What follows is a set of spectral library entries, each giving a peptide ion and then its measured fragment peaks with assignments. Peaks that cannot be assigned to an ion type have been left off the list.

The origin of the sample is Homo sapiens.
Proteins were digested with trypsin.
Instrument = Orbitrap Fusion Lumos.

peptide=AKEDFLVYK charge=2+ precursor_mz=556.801
120.08|246 = imm F
129.10|1000 = y1-18
130.09|127 = y1-17
136.07|182 = imm Y
147.11|284 = y1
183.11|67 = b2-17
200.14|140 = b2
310.18|203 = y2
329.18|53 = b3
376.19|49 = int DFL
521.29|142 = y8(2+)
669.39|85 = y5
704.36|54 = b6
784.42|116 = y6
913.46|323 = y7
Confidence in the match: high